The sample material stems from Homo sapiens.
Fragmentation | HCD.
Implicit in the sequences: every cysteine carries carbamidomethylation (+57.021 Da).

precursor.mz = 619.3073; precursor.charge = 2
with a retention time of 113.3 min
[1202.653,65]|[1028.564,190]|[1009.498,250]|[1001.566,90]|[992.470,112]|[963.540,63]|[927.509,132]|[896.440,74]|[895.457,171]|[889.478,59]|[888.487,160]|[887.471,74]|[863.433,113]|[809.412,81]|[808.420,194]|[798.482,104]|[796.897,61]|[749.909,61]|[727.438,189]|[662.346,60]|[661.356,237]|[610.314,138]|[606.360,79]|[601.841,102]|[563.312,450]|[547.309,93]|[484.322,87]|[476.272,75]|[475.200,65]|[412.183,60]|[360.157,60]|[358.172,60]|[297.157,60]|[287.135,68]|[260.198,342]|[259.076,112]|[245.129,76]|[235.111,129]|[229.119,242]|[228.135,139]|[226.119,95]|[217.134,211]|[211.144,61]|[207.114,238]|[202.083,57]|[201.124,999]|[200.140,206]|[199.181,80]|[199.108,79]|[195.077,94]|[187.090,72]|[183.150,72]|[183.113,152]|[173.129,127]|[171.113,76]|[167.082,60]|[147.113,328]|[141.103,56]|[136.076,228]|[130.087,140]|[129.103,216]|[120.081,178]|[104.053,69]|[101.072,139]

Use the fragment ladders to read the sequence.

Precursor m/z 619.3073 at 2+ works out to 1236.600 Da neutral mass.

y-ion series, C-terminus onward, starting at 19.018 (water plus a proton):
y1 147.113: +128.095 = K
y2 260.198: +113.085 = L/I
y4 476.272: +216.074 = a gap, perhaps D + T, or E + S
y5 547.309: +71.037 = A
y6 661.356: +114.047 = N
y7 808.420: +147.064 = F
y8 895.457: +87.037 = S
y9 1009.498: +114.041 = N
From the final y ion to the full peptide (MH+): 228.11 = a gap, perhaps D + L/I, or E + V, or M + P

Combined: <228.11>NSFNA<216.074>LK. These steps give only the mass of each gap. Any L could be I.

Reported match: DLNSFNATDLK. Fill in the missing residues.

Gap 228.11 -> DL (228.111)
Gap 216.074 -> TD (216.075)
The peptide's calculated mass is 1236.599 Da.

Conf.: almost certain
Annotated peaks:
120.08 F immonium
129.10 y1-H2O+
130.09 y1-NH3+
147.11 y1+
201.12 a2+
229.12 b2+
260.20 y2+
287.14 int NAT
412.18 b4-H2O+
476.27 y4+
547.31 y5+
661.36 y6+
808.42 y7+
895.46 y8+
992.47 y9-NH3+
1009.50 y9+